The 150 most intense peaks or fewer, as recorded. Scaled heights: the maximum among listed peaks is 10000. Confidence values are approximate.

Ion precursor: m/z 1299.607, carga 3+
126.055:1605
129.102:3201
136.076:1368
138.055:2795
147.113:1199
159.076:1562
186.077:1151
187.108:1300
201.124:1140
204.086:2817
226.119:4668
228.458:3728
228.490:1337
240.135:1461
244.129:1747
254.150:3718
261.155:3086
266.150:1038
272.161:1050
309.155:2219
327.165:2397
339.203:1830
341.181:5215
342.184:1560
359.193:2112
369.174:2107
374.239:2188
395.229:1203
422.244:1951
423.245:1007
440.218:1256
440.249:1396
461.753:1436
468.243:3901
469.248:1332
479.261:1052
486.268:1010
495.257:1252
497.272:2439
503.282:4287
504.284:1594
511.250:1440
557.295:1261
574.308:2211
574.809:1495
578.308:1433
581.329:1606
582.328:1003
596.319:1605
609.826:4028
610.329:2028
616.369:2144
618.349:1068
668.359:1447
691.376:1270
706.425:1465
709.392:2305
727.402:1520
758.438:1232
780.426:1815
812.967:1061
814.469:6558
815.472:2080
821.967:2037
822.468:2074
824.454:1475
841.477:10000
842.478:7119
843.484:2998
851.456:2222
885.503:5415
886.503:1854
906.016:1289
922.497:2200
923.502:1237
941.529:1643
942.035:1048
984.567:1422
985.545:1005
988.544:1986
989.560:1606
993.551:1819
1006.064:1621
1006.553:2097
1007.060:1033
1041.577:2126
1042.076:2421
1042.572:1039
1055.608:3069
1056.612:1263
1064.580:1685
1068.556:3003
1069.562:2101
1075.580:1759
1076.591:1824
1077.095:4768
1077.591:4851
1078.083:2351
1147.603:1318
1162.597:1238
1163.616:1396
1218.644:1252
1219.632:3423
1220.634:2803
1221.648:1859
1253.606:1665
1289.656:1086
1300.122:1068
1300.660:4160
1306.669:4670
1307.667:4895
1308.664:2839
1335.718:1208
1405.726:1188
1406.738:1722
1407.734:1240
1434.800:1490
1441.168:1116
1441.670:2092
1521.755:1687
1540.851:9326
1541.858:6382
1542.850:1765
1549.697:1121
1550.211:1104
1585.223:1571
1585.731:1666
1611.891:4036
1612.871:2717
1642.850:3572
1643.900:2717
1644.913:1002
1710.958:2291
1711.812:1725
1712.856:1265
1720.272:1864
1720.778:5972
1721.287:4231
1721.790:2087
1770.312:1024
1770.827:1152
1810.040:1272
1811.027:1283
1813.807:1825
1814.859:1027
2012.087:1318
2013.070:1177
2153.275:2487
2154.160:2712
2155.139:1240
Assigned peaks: y1 = 147.113, y2 = 261.155, y3 = 374.239, y4 = 503.282, y5 = 616.369, y7 = 841.477, y8 = 988.544, y9 = 1075.580, y10 = 1162.597, y11 = 1219.632, y12 = 1306.669, y13 = 1405.726, b2 = 159.076, b3 = 272.161, b4 = 359.193, y1-H2O = 129.102, y2-NH3 = 244.129, y6-NH3 = 727.402, y7-NH3 = 824.454, y8-NH3++ = 486.268, b3-H2O = 254.150, b4-H2O = 341.181, b5-H2O = 440.249, b6-H2O = 497.272, internal-PQI = 339.203, internal-PQIE = 468.243, internal-PQIEI = 581.329, immonium Y = 136.076, b4-H2O M+1 = 342.184, internal-PQIE M+1 = 469.248, y4 M+1 = 504.284, internal-PQIEI M+1 = 582.328, y7 M+1 = 842.478, y7 M+2 = 843.484, y9 M+1 = 1076.591, y11 M+1 = 1220.634, y11 M+2 = 1221.648, y12 M+1 = 1307.667, y12 M+2 = 1308.664, y13 M+1 = 1406.738, y13 M+2 = 1407.734
Call: GTISVGVDATDLFDRYDEEYEDVSGSSFPQIEINK selected as M+1 (low)
Neutral mass: 3895.799 Da (M+1 peak)

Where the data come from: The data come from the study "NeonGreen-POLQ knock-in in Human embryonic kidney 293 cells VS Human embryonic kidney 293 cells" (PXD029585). The sample was sourced from Homo sapiens. Conditions of this sample: strain: HEK-293T; material: nuclear extract; extract: mNeonGreen-Trap immunoprecipitation. The protease here was trypsin. Instrument used: Orbitrap Exploris 480. Fragmentation used: HCD.